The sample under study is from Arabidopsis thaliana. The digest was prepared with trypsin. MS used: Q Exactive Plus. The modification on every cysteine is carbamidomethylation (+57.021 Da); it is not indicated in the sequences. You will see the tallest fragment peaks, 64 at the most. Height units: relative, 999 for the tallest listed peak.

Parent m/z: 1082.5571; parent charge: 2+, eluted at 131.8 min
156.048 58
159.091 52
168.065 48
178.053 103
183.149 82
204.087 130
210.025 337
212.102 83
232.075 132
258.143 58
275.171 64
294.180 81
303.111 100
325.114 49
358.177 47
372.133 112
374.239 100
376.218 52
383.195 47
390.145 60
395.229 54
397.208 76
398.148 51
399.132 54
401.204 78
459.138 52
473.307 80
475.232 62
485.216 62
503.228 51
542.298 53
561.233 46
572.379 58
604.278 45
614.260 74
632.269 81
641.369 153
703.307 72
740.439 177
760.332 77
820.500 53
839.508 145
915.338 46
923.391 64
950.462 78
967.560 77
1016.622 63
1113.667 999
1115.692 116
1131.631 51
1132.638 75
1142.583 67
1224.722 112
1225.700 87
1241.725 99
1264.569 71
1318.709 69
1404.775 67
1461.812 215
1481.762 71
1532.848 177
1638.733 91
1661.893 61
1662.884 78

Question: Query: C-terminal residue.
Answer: Lysine (K)

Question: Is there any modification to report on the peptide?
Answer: The answer is no.

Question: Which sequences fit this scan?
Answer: ACASLEAGYQPPVTFVVVQK 99%

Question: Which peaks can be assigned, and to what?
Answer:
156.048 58 n/a
159.091 52 n/a
168.065 48 n/a
178.053 103 n/a
183.149 82 n/a
204.087 130 n/a
210.025 337 n/a
212.102 83 n/a
232.075 132 b2
258.143 58 y2-NH3
275.171 64 y2
294.180 81 internal PPV
303.111 100 b3
325.114 49 n/a
358.177 47 n/a
372.133 112 b4-H2O
374.239 100 y3
376.218 52 n/a
383.195 47 n/a
390.145 60 b4
395.229 54 internal PPVT
397.208 76 n/a
398.148 51 n/a
399.132 54 n/a
401.204 78 internal ASLE
459.138 52 n/a
473.307 80 y4
475.232 62 a5
485.216 62 b5-H2O
503.228 51 b5
542.298 53 internal PPVTF
561.233 46 n/a
572.379 58 y5
604.278 45 a6
614.260 74 b6-H2O
632.269 81 b6
641.369 153 internal PPVTFV
703.307 72 b7
740.439 177 n/a
760.332 77 b8
820.500 53 y7
839.508 145 n/a
915.338 46 n/a
923.391 64 b9
950.462 78 n/a
967.560 77 n/a
1016.622 63 y9
1113.667 999 y10
1115.692 116 n/a
1131.631 51 n/a
1132.638 75 n/a
1142.583 67 n/a
1224.722 112 n/a
1225.700 87 n/a
1241.725 99 y11
1264.569 71 n/a
1318.709 69 n/a
1404.775 67 y12
1461.812 215 y13
1481.762 71 n/a
1532.848 177 y14
1638.733 91 n/a
1661.893 61 y15
1662.884 78 y15 iso1

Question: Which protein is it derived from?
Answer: Protein argonaute 1 (AGO1, O04379), residues 867 to 886; number of other genes with the same peptide: 2.